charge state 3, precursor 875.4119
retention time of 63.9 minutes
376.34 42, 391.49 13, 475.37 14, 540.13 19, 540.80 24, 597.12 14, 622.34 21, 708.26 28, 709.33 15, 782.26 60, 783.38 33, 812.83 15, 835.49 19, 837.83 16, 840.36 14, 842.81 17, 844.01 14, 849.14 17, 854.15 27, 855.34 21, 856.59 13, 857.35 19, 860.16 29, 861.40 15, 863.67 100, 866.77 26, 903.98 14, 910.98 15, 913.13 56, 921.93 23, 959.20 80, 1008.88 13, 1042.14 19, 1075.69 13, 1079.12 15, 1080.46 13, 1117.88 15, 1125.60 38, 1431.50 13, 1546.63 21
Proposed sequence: NYLSMVGSC[Carbamidomethyl]C[Carbamidomethyl]TSANPTVC[Carbamidomethyl]FVK[TMT6plex]
Estimated probability: 0.90
Mods: carbamidomethylation on C9, carbamidomethylation on C10, carbamidomethylation on C18 and a TMT 6/10/11-plex tag on K21; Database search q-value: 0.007; From protein: Vitamin D-binding protein (Gc, P21614); Protein's organism: Mus musculus
Assigned peaks: 376.34 = y1 | 475.37 = y2 | 622.34 = y3 | 782.26 = y4 | 959.20 = y15^2+ | 1008.88 = y16^2+ | 1117.88 = y18^2+ | 708.26 = b6 | 1431.50 = b13 | 1075.69 = b19^2+ | 812.83 = b15-H2O^2+ | 913.13 = b17-H2O^2+ | 863.67 = b16-H2O^2+ or y5-H2O | 709.33 = b6 isotope | 783.38 = y4 isotope

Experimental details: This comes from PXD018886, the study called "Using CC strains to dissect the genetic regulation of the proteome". The sample analysed here came from Mus musculus. Experimental condition: material: liver; strain: Collaborative Cross inbred strains (mixed); mixed: 10 Collaborative Cross mice of both sexes plus pooled reference channel. The peptides come from proteins digested with trypsin. The peptide ions were fragmented by CID; the mass spectrometer was Orbitrap Fusion Lumos. MS2 resolution: low (0.5 m/z tolerance).